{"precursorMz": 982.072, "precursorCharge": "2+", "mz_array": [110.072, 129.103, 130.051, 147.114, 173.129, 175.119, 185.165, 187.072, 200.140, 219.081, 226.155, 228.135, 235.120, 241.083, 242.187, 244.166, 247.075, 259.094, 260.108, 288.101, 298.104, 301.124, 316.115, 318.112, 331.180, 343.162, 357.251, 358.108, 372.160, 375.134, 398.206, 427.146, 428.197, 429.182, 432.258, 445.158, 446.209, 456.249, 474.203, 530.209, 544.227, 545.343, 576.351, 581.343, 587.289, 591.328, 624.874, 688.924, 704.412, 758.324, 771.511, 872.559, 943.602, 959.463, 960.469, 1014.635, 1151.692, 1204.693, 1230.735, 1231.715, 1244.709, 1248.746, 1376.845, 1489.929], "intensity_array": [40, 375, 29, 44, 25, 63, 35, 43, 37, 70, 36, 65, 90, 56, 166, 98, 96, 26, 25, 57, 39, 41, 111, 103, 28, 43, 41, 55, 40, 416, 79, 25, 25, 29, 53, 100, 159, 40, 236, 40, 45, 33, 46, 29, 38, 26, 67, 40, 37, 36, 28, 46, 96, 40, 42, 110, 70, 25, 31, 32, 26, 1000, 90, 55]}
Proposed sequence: DMAGVLKPHAATLLIGSIR
Confidence: probable, 90%
Runners-up: none
Mods: none | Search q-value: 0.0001 | Organism: Neurospora crassa | Measured neutral mass: 1962.129 Da
Marked peaks: 110.072 is imm H, 175.119 is y1, 219.081 is a2, 226.155 is internal KP, 228.135 is internal AGV, 235.120 is internal PH, 242.187 is internal LK, 247.075 is b2, 260.108 is internal MAG, 318.112 is b3, 375.134 is b4, 432.258 is y4, 446.209 is a5, 474.203 is b5, 545.343 is y5, 576.351 is y11 2+, 587.289 is b6, 591.328 is internal PHAATL, 624.874 is y12 2+, 688.924 is y13 2+, 771.511 is y7, 872.559 is y8, 943.602 is y9, 1014.635 is y10, 1151.692 is y11, 1230.735 is y12-H2O, 1231.715 is y12-NH3, 1248.746 is y12, 1376.845 is y13, 1489.929 is y14

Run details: Taxonomy: Neurospora crassa. Sample details: strain: FGSC 2489; genotype: wild type; medium: Vogel's salts, pre-grown on 2% sucrose; treatment: D-xylose; dose: 2 mM; time: 2 minute. Enzyme: trypsin. The mass spectrometer was Q Exactive.